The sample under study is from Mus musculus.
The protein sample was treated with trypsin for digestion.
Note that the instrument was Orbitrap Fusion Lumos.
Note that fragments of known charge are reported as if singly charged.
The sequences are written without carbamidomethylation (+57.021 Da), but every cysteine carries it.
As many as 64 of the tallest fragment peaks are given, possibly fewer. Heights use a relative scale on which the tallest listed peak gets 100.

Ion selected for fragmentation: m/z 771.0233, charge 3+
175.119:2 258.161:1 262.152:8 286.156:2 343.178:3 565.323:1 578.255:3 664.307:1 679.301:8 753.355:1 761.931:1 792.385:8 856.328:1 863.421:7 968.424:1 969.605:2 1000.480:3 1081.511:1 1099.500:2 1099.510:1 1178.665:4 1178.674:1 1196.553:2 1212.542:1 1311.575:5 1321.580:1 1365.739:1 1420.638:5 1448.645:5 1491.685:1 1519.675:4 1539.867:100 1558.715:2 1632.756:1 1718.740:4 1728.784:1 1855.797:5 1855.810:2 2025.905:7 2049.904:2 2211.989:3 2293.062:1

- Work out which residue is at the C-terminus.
  R (arginine).

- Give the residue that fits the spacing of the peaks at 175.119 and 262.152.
  A residue mass of 87.032, that of serine (S), matches the observed gap of 87.033.

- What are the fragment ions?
  y1+ (175.119); a2+ (258.161); y2+ (262.152); b2+ (286.156); b3+ (343.178); y6+ (578.255); y7+ (679.301); b6+ (753.355); y8+ (792.385); y9+ (863.421); y10+ (1000.480); b10+ (1196.553); b11+ (1311.575); a12+ (1420.638); b12+ (1448.645); a13+ (1491.685); b13+ (1519.675); y15+ (1558.715); b14+ (1632.756); y16+ (1718.740); y17+ (1855.797); y19+ (2025.905); b19+ (2049.904); y20+ (2211.989)

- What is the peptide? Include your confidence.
  VWGLHCSQLDDHAITGGSDSR (0.99)

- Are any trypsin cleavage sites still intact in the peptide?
  There are none.

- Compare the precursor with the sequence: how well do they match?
  m/z calculated: 771.0222. Resulting error: +1.4 ppm.